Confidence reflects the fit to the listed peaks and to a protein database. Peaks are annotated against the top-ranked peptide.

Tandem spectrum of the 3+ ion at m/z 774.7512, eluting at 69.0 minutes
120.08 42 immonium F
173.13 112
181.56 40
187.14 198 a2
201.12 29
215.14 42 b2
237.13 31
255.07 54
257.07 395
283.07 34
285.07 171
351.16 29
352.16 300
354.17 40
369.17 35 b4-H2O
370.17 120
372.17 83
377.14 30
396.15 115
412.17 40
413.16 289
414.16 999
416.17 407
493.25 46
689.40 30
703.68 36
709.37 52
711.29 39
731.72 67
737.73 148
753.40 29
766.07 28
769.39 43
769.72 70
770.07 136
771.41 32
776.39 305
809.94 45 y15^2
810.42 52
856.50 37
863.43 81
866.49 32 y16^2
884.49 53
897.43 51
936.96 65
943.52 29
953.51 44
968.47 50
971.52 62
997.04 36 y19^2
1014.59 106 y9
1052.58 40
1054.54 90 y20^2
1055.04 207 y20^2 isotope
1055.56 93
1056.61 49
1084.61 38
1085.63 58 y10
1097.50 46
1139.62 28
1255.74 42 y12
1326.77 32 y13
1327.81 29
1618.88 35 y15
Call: TLDGGFIYEAGLAPYKLRPVAA - 90%
Mods: none
Formula: C109H168N26O30
Calculated monoisotopic mass: 2321.2420 Da
Share of listed intensity explained: 16%
Bond coverage: 8 of 21
Protein: Lactotransferrin (LTF, P02788)
Position in protein: 77-98
Taxon: Homo sapiens
Precursor neutral mass: 2321.232 Da
Order not fixed by the main ion series: T1-L2, G4-F6, Y8-E9, G11-L12, P14-A22

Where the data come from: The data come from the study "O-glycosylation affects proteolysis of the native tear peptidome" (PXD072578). The sample under study is from Homo sapiens. No digest: the peptides were measured without adding a protease. Peptides were fragmented with HCD and the spectra were recorded on Orbitrap Eclipse.